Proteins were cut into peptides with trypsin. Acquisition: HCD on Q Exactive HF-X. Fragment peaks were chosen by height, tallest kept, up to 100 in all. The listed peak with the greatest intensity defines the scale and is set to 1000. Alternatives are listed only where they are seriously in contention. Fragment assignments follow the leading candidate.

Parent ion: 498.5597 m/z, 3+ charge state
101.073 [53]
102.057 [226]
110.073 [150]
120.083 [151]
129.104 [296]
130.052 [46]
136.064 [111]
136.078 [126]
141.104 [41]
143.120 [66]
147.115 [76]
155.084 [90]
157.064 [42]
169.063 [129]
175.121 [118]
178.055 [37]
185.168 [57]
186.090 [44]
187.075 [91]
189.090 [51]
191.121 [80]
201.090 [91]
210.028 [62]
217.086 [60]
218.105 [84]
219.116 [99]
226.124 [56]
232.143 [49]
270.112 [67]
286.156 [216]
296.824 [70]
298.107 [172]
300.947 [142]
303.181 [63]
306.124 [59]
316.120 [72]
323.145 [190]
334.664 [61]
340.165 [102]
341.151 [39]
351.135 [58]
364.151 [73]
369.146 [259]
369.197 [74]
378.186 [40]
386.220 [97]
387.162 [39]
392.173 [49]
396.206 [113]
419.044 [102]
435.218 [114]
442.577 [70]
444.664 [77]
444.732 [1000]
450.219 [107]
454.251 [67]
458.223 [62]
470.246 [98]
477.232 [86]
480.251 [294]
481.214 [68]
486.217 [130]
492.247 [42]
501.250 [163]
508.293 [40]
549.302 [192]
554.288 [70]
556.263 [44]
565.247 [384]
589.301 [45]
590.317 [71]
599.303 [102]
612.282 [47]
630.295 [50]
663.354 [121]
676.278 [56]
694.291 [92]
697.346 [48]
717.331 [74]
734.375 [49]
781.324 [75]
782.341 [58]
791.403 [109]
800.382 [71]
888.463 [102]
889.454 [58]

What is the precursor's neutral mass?
1492.657 Da, i.e. (m/z − 1.00728) × 3.

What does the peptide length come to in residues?
The peptide is 12 residues long.

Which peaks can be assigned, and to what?
y1 +R 175.121, y2 +Q 303.181, y3 +M[Oxidation] 450.219, y4 +D 565.247, y5 +E 694.291, y6 +S 781.324, b2 +AN 186.090, b4 +HY 486.217, b5 +L 599.303, b7 +NS 800.382, y2-NH3 286.156, y3-CH4SO 386.220, y4-CH4SO 501.250, y5-CH4SO 630.295, y5-H2O 676.278, y6-CH4SO 717.331, b2-NH3 169.063, b3-NH3 306.124, a4 458.223, Q immonium 101.073, E immonium 102.057, H immonium 110.073, Y immonium 136.078

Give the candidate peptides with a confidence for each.
ANHYLNSEDM[Oxidation]QR (prob. 0.99)

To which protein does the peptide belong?
DNA mismatch repair protein MutL (mutL, A0A2X0S420, Brochothrix thermosphacta), residues 571 to 582.